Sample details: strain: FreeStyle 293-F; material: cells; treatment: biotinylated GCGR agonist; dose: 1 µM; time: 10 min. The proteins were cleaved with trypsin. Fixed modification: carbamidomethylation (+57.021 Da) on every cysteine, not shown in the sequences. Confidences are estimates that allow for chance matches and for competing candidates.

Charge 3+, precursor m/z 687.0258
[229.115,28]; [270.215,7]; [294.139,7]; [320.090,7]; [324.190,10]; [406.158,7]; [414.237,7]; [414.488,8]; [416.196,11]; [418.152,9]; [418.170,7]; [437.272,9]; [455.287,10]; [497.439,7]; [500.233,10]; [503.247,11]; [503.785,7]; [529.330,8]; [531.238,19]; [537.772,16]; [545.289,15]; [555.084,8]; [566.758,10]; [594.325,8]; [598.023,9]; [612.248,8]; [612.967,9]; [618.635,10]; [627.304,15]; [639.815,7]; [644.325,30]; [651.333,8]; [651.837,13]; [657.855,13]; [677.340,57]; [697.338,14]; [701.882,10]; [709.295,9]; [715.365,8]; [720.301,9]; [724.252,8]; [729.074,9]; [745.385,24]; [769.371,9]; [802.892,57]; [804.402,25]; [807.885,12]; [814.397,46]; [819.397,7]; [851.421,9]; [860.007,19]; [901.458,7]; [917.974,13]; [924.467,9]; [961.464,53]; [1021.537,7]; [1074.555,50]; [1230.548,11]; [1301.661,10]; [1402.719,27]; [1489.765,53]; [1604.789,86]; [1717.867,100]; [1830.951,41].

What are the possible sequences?
EVIIDSTNIIFHCAATVR
Probability correct: 0.99
Could also be: none found

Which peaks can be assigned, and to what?
229.115 is b2; 324.190 is b3-H2O; 437.272 is b4-H2O; 455.287 is b4; 537.772 is y9(2+); 594.325 is y10(2+); 651.333 is y11(2+); 651.837 is y11(2+)+i; 677.340 is y6; 745.385 is y13(2+); 802.892 is y14(2+); 814.397 is y7; 961.464 is y8; 1074.555 is y9; 1301.661 is y11; 1402.719 is y12; 1489.765 is y13; 1604.789 is y14; 1717.867 is y15; 1830.951 is y16

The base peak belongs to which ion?
At m/z 1717.867: y15, corresponding to the last 15 residues (IDSTNIIFHCAATVR), charge 1+.

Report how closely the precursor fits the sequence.
Theoretical m/z = 687.0262, thus error = -0.6 ppm.

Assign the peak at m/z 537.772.
At m/z 537.772 the ion is y9(2+), which denotes the last 9 residues (IFHCAATVR), charge 2+.

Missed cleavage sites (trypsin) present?
None were missed.